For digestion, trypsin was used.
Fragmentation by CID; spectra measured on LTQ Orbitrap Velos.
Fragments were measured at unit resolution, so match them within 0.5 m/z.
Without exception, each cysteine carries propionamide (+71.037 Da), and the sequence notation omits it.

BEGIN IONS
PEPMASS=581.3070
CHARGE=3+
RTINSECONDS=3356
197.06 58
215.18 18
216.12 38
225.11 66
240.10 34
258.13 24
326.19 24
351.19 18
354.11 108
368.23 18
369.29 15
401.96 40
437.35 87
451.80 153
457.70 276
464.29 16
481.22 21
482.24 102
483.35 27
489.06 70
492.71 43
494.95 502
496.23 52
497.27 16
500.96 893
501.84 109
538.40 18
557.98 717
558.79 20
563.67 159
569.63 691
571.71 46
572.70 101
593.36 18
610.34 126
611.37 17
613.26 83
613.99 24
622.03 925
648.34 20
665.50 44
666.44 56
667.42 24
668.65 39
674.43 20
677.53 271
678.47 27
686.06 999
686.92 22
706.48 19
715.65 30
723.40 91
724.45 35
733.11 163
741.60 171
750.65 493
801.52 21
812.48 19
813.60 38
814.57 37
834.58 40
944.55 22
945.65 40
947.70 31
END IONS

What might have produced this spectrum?
ELEQQIQAAADELRK (0.99)

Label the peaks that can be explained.
- y12^2+, 686.06
- y11^2+, 622.03
- y13^3+ or y9^2+, 500.96
- y10^2+, 557.98
- y13^2+, 750.65
- y12^3+, 457.70
- y13-18^2+ or b6, 741.60
- y12-18^3+, 451.80
- b5-18, 610.34
- b3-18, 354.11
- b4-18, 482.24
- b6-18, 723.40
- y8^2+, 437.35
- y11-18^2+ or y11-17^2+, 613.26
- b2-18, 225.11
- y7^2+, 401.96
- b6-18 isotope, 724.45
- b4-18 isotope, 483.35
- b5-18 isotope, 611.37

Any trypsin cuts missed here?
No cut occurred after R14, so the count is 1.

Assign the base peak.
m/z 686.06 is due to y12^2+, that is, the last 12 residues (QQIQAAADELRK), charge 2+.